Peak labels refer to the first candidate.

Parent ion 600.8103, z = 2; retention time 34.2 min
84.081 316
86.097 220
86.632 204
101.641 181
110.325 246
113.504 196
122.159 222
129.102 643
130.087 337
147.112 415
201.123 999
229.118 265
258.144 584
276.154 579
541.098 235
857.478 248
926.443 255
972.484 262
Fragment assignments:
- 147.11: y(1) +K
- 276.15: y(2) +E
- 857.48: y(7)
- 972.48: y(8) +D
- 229.12: b(2) +DL
- 129.10: y(1)-H2O
- 130.09: y(1)-NH3
- 258.14: y(2)-H2O
- 201.12: a(2)
- 84.08: imm(K-NH3)
- 86.10: imm(L/I)
Suggested sequence: DLDQKPLDEK (0.90)
Modified residues: none; Chemical formula: C51H85N13O20; Monoisotopic mass: 1199.6034 Da; Bond coverage: 4 of 9; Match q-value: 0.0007; From protein: Spore membrane component (BATR1942_09340, A0ABM5LYI6); Location: 118-127; Organism: Bacillus atrophaeus; Precursor neutral mass: 1199.606 Da; Stretches of unproven order: D1-L2, Q4-D8

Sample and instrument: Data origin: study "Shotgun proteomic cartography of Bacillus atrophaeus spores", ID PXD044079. The sample comes from Bacillus atrophaeus ATCC 9372. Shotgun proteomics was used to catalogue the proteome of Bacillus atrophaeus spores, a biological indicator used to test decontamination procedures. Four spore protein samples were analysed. Sample details: strain: ATCC 9372; material: spores; extract: SDS-PAGE single band, trypsin digest. The protease here was trypsin. MS/MS acquired on Q Exactive HF.